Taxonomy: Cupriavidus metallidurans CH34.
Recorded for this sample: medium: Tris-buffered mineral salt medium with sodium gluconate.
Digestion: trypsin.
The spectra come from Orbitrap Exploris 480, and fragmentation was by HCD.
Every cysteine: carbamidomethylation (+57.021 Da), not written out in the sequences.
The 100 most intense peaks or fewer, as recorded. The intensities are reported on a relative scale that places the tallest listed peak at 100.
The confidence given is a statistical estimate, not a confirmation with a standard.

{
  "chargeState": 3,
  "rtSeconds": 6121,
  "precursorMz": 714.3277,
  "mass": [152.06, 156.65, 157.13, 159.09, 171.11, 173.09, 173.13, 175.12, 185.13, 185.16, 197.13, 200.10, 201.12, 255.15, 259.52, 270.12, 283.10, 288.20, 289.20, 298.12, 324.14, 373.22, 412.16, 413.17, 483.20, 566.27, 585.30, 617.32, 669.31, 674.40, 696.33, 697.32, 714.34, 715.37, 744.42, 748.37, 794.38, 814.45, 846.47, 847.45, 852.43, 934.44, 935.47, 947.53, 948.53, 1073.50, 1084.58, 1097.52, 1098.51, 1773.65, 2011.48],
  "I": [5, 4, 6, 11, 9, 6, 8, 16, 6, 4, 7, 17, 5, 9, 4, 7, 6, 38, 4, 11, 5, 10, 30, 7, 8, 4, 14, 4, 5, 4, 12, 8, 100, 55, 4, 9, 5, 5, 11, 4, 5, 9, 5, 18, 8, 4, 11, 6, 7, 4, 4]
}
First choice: [Gln->pyro-Glu]-QWNAASDDWHTTAATVDLR - 99%
Theoretical neutral mass: 2139.9610 Da | Precursor error: +0.1 ppm | From protein: Activator of Hsp90 ATPase homologue 1/2-like C-terminal domain-containing protein (Rmet_5065, Q1LD49) | Species: Cupriavidus metallidurans
What each peak is: {"175.12": "y1", "288.20": "y2", "373.22": "y7++", "846.47": "y8", "947.53": "y9", "1084.58": "y10", "794.38": "y14++", "298.12": "b2", "412.16": "b3", "483.20": "b4", "270.12": "a2", "173.09": "int(TA)", "173.13": "int(TV-CO)", "201.12": "int(TV)", "324.14": "int(WH)", "159.09": "immonium W", "289.20": "y2 13C", "413.17": "b3 13C", "948.53": "y9 13C"}